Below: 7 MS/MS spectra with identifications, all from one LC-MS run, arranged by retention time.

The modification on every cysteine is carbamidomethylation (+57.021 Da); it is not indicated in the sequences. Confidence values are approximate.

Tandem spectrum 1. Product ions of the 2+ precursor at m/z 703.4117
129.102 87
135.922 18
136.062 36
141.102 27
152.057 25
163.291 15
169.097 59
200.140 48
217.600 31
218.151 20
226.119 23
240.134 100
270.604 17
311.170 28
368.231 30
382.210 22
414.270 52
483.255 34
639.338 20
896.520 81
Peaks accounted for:
218.151  y2 +AK
414.270  y4 +PV
896.520  y8
240.134  b3 +AAP
311.170  b4 +A
382.210  b5 +A
129.102  y1-H2O
200.140  y2-H2O
368.231  internal PAAK
483.255  internal KPQE
Peptide: AAPAAKPQEKPVAK, fairly high
Precursor mass error: -0.0 ppm | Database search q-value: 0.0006 | Protein match: NAD(P) transhydrogenase subunit alpha (pntA, B4ETT0) | Location: 381-394 | Residues whose order the peaks leave open: A1-P3, P7-K10, P11-V12, A13-K14

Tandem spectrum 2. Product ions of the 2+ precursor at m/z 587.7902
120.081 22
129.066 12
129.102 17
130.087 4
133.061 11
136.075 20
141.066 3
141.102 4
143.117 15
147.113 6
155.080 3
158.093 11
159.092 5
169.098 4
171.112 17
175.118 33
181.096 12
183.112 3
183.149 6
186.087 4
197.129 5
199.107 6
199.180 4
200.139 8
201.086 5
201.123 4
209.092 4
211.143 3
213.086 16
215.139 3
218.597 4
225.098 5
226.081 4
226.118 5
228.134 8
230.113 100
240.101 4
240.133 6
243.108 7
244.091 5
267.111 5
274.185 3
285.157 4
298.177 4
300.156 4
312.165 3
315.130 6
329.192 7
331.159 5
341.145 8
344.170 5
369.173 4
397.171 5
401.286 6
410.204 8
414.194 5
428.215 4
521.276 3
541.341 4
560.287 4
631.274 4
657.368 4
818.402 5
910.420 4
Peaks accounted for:
133.061  y1 +N
230.113  y2 +P
331.159  y3 +T
428.215  y4 +P
171.112  b2 +VA
300.156  b3 +E
414.194  b4 +N
213.086  y2-NH3
410.204  y4-H2O
631.274  y6-NH3
397.171  b4-NH3
143.117  a2
181.096  internal PT-H2O
199.107  internal PT
200.139  internal NI-CO
201.086  internal AE
226.081  internal EN-H2O
228.134  internal NI
244.091  internal EN
285.157  internal NIG
315.130  internal AEN
136.075  immonium Y
Peptide: VAENIGYPTPN, high
Precursor mass error: -0.6 ppm | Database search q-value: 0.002 | Protein match: Putrescine-binding periplasmic protein (potD, B4EYH9) | Location: 286-296 | Peptide ends: one end was not made by the enzyme | Residues whose order the peaks leave open: V1-A2, I5-Y7

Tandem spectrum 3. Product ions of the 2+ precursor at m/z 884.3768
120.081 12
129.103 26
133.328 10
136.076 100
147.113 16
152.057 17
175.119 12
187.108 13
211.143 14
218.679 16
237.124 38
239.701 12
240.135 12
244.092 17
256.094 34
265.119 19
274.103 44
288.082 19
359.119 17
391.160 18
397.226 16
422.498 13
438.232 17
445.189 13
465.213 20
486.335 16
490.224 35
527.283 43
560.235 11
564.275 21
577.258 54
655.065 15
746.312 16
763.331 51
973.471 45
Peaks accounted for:
147.113  y1 +K
490.224  y4 +NND
577.258  y5 +S
763.331  y6 +W
973.471  y8 +PI
274.103  b3 +GDT
129.103  y1-H2O
560.235  y5-NH3
746.312  y6-NH3
256.094  b3-H2O
211.143  internal PI
237.124  internal TY-CO
244.092  internal AN[Deamidated]G
265.119  internal TY
288.082  internal N[Deamidated]GD
359.119  internal AN[Deamidated]GD
136.076  immonium Y
Peptide: GDTYAN[Deamidated]GDPIWSNNDK, fairly high
Precursor mass error: +0.4 ppm | Protein match: Hydrogenase-2 4fe-4s subunit (hybA, B4F2W8) | Location: 69-84 | Residues whose order the peaks leave open: G1-T3, Y4-D8, P9-I10, N13-D15

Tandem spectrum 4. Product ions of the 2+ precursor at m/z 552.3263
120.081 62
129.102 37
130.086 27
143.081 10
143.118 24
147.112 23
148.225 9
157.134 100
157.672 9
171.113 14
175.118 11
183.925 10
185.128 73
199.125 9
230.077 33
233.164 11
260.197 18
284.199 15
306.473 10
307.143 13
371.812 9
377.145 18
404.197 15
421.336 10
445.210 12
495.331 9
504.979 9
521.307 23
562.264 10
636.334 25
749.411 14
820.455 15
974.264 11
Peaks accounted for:
147.112  y1 +K
260.197  y2 +I
521.307  y4 +NF
636.334  y5 +N[Deamidated]
749.411  y6 +L
820.455  y7 +A
185.128  b2 +AI
284.199  b3 +V
129.102  y1-H2O
130.086  y1-NH3
157.134  a2
143.118  internal VA-CO
171.113  internal VA
230.077  internal N[Deamidated]N
377.145  internal N[Deamidated]NF
120.081  immonium F
Peptide: AIVALN[Deamidated]NFIK, fairly high
Precursor mass error: -0.5 ppm | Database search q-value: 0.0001 | Protein match: Cell division coordinator CpoB (cpoB, B4ESS6) | Location: 156-165 | Residues whose order the peaks leave open: A1-I2, N7-F8

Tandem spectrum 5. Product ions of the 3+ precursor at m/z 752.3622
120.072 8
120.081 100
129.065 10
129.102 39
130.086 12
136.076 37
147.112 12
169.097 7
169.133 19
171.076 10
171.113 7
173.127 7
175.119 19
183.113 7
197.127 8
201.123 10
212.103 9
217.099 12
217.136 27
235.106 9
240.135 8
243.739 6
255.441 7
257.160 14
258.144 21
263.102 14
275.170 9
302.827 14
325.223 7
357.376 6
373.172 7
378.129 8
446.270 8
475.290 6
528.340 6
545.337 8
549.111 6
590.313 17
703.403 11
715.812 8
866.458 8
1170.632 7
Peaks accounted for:
147.112  y1 +K
275.170  y2 +Q
475.290  y4 +SI
590.313  y5 +N[Deamidated]
703.403  y6 +I
866.458  y7 +Y
263.102  b2 +FD
378.129  b3 +D
129.102  y1-H2O
130.086  y1-NH3
257.160  y2-H2O
258.144  y2-NH3
235.106  a2
169.133  internal PV-CO
173.127  internal SI-CO
183.113  internal SI-H2O
197.127  internal PV
201.123  internal SI
212.103  internal NP
325.223  internal PVK
373.172  internal KED
120.081  immonium F
136.076  immonium Y
Peptide: FDDTNPVKEDVEYIN[Deamidated]SIQK, fairly high
Precursor mass error: +0.3 ppm | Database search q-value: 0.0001 | Protein match: Glutamine--tRNA ligase (glnS, B4EV71) | Location: 66-84 | Residues whose order the peaks leave open: F1-D2, T4-E12, S16-I17

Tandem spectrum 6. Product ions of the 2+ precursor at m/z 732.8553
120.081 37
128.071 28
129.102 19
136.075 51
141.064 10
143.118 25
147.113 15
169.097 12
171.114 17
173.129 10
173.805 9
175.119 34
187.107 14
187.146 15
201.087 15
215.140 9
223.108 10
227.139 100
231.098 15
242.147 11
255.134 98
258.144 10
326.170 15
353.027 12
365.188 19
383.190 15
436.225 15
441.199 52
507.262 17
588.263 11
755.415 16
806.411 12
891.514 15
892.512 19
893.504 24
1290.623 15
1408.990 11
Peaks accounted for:
147.113  y1 +K
365.188  y3 +MS
436.225  y4 +A
507.262  y5 +A
806.411  y8 +AEV
255.134  b2 +[Delta:H(2)C(2)]-VE
326.170  b3 +A
441.199  b4 +D
588.263  b5 +F
129.102  y1-H2O
227.139  a2
143.118  internal VA-CO
171.114  internal VA
201.087  internal EA
120.081  immonium F
Peptide: [Delta:H(2)C(2)]-VEADFAAEVAAMSK, fairly high
Precursor mass error: -0.4 ppm | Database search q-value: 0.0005 | Protein match: Elongation factor Ts (tsf, B4F2D2) | Location: 270-283 | Residues whose order the peaks leave open: V1-E2, A7-V9, M12-S13

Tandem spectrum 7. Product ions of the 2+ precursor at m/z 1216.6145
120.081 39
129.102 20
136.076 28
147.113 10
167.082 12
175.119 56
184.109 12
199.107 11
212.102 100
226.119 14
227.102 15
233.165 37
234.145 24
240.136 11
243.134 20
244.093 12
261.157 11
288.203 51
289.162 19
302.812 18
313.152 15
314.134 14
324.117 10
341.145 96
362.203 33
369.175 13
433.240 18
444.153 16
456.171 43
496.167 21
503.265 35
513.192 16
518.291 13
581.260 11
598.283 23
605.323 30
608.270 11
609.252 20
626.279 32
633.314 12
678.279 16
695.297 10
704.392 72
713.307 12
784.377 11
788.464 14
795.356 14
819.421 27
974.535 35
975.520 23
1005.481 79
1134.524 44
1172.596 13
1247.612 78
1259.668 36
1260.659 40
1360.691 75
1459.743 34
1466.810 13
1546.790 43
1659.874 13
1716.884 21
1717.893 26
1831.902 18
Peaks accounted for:
175.119  y1 +R
288.203  y2 +I
518.291  y4 +TE
605.323  y5 +S
704.392  y6 +V
819.421  y7 +D
1005.481  y9 +GE
1134.524  y10 +E
1247.612  y11 +L
1360.691  y12 +I
1546.790  y14 +SV
1659.874  y15 +L
1716.884  y16 +G
261.157  b2 +FI
233.165  a2
184.109  internal PN-CO
212.102  internal PN
243.134  internal LE
244.093  internal NE
341.145  internal PNE
456.171  internal PNEN[Deamidated]
513.192  internal PNEN[Deamidated]G
626.279  internal PNEN[Deamidated]GL
120.081  immonium F
1717.893  y16 13C
Peptide: FIPNEN[Deamidated]GLSVILEGEDVSTEIR, fairly high; alternatively FIPN[Deamidated]ENGLSVILEGEDVSTEIR, very low
Precursor mass error: +1.1 ppm | Protein match: Cytidylate kinase (cmk, B4ET26) | Location: 71-92 | Residues whose order the peaks leave open: F1-I2, P3-N6, S9-V10, G14-E15, T19-E20

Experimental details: Organisms in this study: Candida albicans and Proteus mirabilis HI4320. Enzyme: trypsin. Spectra were acquired on Q Exactive HF.